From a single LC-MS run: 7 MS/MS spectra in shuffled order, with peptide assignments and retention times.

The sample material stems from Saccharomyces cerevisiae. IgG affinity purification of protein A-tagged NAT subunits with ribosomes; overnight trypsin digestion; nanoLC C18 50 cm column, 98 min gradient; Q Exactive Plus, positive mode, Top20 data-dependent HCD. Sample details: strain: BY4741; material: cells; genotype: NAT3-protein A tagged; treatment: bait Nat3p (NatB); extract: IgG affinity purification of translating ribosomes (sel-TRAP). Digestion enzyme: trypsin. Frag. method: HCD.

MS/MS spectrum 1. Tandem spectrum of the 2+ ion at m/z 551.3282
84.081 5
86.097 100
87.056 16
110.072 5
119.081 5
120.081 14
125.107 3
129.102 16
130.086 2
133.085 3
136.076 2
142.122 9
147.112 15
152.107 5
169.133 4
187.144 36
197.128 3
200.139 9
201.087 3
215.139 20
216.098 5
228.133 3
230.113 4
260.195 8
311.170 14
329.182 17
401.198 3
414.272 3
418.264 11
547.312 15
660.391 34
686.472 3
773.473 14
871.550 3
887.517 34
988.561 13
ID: LTNILESALK
Conf.: secure
Peaks accounted for:
Imm-K-NH3 84.081
Imm-L/I 86.097
Imm-N 87.056
y1-H2O 129.102
y1-NH3 130.086
y1 147.112
a2 187.144
b2-H2O 197.128
int(NI-CO) 200.139
b2 215.139
int(TN) 216.098
int(NI) 228.133
y2 260.195
b3-H2O 311.170
b3 329.182
y4 418.264
y5 547.312
y6 660.391
y7 773.473
y8 887.517
y9 988.561
Eluted at 53.5 min

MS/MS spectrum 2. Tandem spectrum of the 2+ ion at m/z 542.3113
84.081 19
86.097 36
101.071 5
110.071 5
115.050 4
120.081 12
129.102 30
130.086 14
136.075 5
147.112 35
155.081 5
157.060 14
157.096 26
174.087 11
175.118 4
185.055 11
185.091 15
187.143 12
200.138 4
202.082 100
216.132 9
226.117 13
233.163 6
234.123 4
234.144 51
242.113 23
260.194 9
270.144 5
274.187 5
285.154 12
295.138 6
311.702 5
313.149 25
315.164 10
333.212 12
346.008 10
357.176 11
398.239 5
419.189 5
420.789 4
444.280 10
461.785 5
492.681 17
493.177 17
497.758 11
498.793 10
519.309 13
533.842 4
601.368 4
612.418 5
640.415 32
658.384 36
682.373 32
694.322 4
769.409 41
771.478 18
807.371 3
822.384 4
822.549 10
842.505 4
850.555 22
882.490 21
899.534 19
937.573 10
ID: SPGAIGGNAVLK
Conf.: secure
Peaks accounted for:
Imm-K-NH3 84.081
Imm-L/I 86.097
y1-H2O 129.102
y1-NH3 130.086
y1 147.112
a2 157.096
b2 185.091
int(PGA) 226.117
b3 242.113
y2 260.194
a4 285.154
b4-H2O 295.138
b4 313.149
int(NAVL) 398.239
y11^2 498.793
y6 601.368
y7 658.384
y8 771.478
y9 842.505
y10-NH3 882.490
y10 899.534
Apparently also in the isolation window: SNLSYSVVSK [z=2] - b2 202.082, y2 234.144, b3 315.164, y3 333.212, y5 519.309, y6 682.373, y7 769.409
Eluted at 29.7 min

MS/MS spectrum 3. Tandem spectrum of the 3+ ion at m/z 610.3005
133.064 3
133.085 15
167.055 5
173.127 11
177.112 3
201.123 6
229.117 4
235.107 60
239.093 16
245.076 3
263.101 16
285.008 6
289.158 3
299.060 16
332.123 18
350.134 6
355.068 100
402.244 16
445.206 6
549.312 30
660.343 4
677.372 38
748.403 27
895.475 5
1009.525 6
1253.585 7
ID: DFSILDENFAQFLNR
Conf.: secure
Peaks accounted for:
int(SI-CO) 173.127
int(SI) 201.123
int(LD) 229.117
a2 235.107
int(DE) 245.076
b2 263.101
y2 289.158
b3-H2O 332.123
b3 350.134
y3 402.244
b4-H2O 445.206
y4 549.312
y5-NH3 660.343
y5 677.372
y6 748.403
y7 895.475
y8 1009.525
y10 1253.585
Eluted at 89.3 min

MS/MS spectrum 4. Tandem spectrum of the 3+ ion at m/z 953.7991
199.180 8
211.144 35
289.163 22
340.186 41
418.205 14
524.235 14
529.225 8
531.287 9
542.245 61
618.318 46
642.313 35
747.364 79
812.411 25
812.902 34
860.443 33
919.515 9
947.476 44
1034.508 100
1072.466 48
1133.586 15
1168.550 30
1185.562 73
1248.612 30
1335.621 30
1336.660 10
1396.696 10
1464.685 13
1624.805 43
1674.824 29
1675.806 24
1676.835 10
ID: ILDSDPTSNEIPLESDVSSLESLENR
Conf.: secure
Peaks accounted for:
a2 199.180
int(IP) 211.144
y2 289.163
int(EIP) 340.186
y3 418.205
int(PTSNE) 529.225
y4 531.287
int(PLESD) 542.245
y5 618.318
int(PTSNEI) 642.313
y6 747.364
y7 860.443
y8 947.476
y9 1034.508
b10 1072.466
y10 1133.586
b11-NH3 1168.550
b11 1185.562
y11 1248.612
y12 1335.621
y13 1464.685
y15 1674.824
Eluted at 74.7 min

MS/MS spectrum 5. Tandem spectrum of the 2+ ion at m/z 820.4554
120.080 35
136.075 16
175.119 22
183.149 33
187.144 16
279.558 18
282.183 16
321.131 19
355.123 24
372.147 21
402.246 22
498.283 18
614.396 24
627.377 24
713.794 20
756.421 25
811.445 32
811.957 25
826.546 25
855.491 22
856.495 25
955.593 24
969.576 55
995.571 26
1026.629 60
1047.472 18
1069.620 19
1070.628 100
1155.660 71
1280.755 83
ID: QENLEAEVLLVAVGR
Conf.: secure
Peaks accounted for:
y1 175.119
b3-NH3 355.123
b3 372.147
y4 402.246
y6 614.396
y14^2 756.421
precursor-H2O^2 811.445
precursor-NH3^2 811.957
y8 826.546
y9 955.593
y10 1026.629
y11 1155.660
Eluted at 73.0 min

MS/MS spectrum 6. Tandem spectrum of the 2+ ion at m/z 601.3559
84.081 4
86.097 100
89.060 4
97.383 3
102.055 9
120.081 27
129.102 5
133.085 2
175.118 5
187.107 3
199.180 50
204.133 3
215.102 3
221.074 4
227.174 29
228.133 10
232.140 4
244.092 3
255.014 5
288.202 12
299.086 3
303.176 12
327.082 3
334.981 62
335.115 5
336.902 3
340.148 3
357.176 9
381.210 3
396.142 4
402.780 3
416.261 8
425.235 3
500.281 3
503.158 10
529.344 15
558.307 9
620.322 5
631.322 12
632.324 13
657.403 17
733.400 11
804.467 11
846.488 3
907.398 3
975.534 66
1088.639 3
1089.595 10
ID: ILGNFQLLAGR
Conf.: secure
Peaks accounted for:
Imm-L/I 86.097
Imm-F 120.081
y1 175.118
a2 199.180
b2 227.174
y2 232.140
y3 303.176
b4-NH3 381.210
y4 416.261
y5 529.344
y6 657.403
y7 804.467
y9 975.534
Eluted at 59.2 min

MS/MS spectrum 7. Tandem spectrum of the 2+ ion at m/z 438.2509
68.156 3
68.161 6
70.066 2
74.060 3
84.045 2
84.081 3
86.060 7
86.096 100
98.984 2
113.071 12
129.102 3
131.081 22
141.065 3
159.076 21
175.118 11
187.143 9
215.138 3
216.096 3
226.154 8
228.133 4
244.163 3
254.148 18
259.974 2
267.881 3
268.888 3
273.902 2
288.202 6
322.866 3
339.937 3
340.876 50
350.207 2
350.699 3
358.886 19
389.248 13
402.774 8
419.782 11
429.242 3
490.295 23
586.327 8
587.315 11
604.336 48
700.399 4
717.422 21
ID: GTLNTTLR
Conf.: secure
Peaks accounted for:
Imm-T 74.060
Imm-L/I 86.096
a2 131.081
b2-H2O 141.065
b2 159.076
y1 175.118
int(TL-CO) 187.143
int(TL) 215.138
int(NT) 216.096
int(LN) 228.133
a3 244.163
b3-H2O 254.148
y2 288.202
y6-H2O^2 350.207
y6-NH3^2 350.699
y3 389.248
precursor-H2O^2 429.242
y4 490.295
y5-H2O 586.327
y5-NH3 587.315
y5 604.336
y6-NH3 700.399
y6 717.422
Eluted at 21.6 min